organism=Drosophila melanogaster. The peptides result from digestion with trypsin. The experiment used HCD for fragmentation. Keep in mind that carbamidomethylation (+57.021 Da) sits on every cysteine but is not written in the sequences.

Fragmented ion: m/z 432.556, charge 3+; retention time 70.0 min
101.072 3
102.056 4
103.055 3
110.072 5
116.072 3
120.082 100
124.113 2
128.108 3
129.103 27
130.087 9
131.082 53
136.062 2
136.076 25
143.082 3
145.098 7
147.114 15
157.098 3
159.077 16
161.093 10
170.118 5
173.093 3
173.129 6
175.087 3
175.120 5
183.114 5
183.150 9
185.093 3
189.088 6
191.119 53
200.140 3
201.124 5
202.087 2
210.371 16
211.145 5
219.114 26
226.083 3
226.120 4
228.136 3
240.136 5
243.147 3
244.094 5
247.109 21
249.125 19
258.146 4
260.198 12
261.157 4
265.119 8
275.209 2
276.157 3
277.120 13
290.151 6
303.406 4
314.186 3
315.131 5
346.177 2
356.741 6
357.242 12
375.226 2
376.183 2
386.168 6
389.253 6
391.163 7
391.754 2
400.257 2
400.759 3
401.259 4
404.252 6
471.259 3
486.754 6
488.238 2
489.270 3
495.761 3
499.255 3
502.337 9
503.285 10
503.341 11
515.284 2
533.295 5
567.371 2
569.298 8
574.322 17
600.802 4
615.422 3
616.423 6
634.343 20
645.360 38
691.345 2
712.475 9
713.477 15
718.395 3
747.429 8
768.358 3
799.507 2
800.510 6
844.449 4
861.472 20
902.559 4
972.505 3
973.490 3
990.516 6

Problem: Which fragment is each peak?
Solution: 147.114 is y1 +K, 276.157 is y2 +E, 404.252 is y3 +K, 533.295 is y4 +E, 634.343 is y5 +T, 747.429 is y6 +L, 861.472 is y7 +N, 990.516 is y8 +E, 495.761 is y8++, 569.298 is y9++ +F, 159.077 is b2 +SA, 129.103 is y1-H2O, 130.087 is y1-NH3, 258.146 is y2-H2O, 515.284 is y4-H2O, 844.449 is y7-NH3, 972.505 is y8-H2O, 973.490 is y8-NH3, 486.754 is y8-H2O++, 131.082 is a2, 391.163 is internal-FEN, 488.238 is internal-TEKE, 102.056 is E immonium, 120.082 is F immonium

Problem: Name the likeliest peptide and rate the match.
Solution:
* SAFENLTEKEK	99%
Likely also present: EYVTSPIINKK/3 at m/z 431.25, with 275.209 is y2, 389.253 is y3, 502.337 is y4, 615.422 is y5, 712.475 is y6, 799.507 is y7